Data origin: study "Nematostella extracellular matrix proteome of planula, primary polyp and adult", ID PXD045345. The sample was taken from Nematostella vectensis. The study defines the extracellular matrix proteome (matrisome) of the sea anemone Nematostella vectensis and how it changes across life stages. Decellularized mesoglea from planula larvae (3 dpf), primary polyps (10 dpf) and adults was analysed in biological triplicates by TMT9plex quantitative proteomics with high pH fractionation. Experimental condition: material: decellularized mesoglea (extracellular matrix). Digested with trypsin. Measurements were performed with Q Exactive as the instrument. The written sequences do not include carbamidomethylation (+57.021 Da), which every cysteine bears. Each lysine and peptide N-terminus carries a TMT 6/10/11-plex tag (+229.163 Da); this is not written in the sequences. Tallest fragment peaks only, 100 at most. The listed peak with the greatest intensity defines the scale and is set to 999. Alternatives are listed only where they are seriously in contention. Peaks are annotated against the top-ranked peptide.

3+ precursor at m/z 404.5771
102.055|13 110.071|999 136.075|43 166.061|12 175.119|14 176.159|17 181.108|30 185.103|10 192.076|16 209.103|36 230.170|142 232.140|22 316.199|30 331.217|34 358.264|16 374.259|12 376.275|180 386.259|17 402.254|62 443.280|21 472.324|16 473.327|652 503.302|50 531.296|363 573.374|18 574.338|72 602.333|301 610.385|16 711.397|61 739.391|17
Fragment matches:
- 376.28: y1 +K
- 473.33: y2 +P
- 610.39: y3 +H
- 331.22: b1 +T
- 402.25: b2 +A
- 531.30: b3 +E
- 602.33: b4 +A
- 739.39: b5 +H
- 358.26: y1-H2O
- 374.26: a2
- 503.30: a3
- 574.34: a4
- 711.40: a5
- 181.11: AH-CO internal
- 209.10: AH internal
- 102.06: E immonium
- 110.07: H immonium
- 230.17: intact tag
Best candidate: TAEAHPK
P(correct): 99%
Monoisotopic mass: 1210.7076 Da
Intensity explained: 93%
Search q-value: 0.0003
Source protein: Hydroxysteroid dehydrogenase-like protein 2 (NEMVEDRAFT_v1g184356, A7S138)
Precursor neutral mass: 1210.709 Da
Residues the ladder does not order: none